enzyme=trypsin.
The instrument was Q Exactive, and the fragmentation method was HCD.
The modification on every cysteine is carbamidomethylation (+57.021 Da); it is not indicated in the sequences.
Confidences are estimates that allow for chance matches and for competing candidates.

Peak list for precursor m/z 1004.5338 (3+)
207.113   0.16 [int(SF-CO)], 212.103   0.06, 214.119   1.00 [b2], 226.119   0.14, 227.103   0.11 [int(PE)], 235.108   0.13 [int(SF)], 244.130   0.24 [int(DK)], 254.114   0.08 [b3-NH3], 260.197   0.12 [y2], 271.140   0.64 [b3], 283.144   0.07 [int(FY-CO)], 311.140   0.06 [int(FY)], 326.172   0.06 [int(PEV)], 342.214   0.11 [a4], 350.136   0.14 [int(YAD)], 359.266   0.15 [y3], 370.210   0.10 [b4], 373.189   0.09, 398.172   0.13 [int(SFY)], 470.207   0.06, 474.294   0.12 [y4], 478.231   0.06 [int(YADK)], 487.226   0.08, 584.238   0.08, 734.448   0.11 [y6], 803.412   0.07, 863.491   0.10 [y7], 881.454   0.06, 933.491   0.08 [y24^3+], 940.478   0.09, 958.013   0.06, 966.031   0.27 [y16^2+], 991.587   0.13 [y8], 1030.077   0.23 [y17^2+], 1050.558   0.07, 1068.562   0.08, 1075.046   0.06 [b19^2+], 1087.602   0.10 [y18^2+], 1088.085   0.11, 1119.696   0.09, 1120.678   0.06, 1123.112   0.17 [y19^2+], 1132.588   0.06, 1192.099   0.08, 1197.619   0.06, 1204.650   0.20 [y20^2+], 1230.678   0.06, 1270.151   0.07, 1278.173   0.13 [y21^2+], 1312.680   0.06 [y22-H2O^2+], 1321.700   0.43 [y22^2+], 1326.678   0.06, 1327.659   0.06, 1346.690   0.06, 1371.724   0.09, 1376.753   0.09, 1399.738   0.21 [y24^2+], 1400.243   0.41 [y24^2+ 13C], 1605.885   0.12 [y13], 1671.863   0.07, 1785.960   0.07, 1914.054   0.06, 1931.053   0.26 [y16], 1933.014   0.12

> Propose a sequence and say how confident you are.
* NVGVSFYADKPEVTQEQKKEFLDVIK 99%